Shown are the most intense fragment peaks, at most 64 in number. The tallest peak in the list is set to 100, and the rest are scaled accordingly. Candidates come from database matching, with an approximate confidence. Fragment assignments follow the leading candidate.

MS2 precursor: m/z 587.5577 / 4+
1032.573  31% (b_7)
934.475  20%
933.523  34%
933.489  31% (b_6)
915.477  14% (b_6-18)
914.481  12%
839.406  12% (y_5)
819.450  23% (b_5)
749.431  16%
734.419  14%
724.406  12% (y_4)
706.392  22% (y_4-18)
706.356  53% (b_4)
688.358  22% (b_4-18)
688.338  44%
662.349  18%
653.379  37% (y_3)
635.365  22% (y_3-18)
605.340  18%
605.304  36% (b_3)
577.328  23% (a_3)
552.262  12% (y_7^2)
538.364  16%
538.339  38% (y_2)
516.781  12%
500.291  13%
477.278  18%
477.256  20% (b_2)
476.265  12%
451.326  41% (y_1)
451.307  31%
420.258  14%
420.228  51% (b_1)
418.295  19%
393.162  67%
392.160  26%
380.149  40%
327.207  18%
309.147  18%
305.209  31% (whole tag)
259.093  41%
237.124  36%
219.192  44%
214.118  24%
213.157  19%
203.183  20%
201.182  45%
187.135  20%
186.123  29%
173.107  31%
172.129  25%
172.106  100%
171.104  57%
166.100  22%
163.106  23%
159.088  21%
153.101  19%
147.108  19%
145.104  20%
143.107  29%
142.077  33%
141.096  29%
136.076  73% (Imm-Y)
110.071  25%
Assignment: [iTRAQ8plex]-DGQTLNVLVTYDAN[Deamidated]SK[iTRAQ8plex] (confidence 98%)
Modifications: an iTRAQ 8-plex tag on the N-terminus, deamidation on N14 and an iTRAQ 8-plex tag on K16
Formula: C88[13C]14H167N25[15N]2O35
Explained intensity: 33%
Observed mass: 2346.202 Da

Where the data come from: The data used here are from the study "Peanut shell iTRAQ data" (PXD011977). Origin (species): Arachis hypogaea. Sample details: run type: fraction series; material: shell; extract: high-pH reversed-phase peptide fraction; itraq channels: mixed treatment conditions. The peptides come from proteins digested with trypsin. Instrument = TripleTOF 5600.